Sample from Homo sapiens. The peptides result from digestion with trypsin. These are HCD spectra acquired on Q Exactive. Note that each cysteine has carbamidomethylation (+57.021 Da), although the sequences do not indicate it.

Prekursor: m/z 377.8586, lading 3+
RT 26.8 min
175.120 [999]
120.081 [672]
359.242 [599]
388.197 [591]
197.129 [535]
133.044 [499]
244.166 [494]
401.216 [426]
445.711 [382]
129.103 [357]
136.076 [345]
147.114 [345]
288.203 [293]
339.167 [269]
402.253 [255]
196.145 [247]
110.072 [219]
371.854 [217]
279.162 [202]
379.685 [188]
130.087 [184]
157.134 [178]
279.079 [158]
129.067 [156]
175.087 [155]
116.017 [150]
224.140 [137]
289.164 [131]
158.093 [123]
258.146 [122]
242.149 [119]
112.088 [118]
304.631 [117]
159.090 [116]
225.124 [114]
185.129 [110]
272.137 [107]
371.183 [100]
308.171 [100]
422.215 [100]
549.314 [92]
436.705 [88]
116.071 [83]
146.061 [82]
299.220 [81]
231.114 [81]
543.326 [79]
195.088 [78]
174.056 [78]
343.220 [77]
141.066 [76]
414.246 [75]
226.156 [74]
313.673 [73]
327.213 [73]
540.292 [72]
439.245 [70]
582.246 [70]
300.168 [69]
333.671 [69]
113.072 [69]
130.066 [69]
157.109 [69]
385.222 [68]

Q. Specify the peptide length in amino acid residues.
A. 8 amino acid residues.

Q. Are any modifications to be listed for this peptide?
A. Yes, list dioxidation on W4.

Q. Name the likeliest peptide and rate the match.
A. QLDW(+31.99)RPER
Confidence in the match: 90%

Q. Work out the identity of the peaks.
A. R-NH3 immonium = 112.088 | y_1-H2O = 157.109 | y_1-NH3 = 158.093 | W immonium = 159.090 | y_1 = 175.120 | b_2-H2O = 224.140 | b_2-NH3 = 225.124 | b_2 = 242.149 | y_4++ = 279.162 | b_3-H2O = 339.167 | p-H2O+++ = 371.854 | y_5-NH3++ = 379.685 | y_5++ = 388.197 | y_3 = 401.216 | y_6-H2O++ = 436.705 | y_6++ = 445.711 | y_4-NH3 = 540.292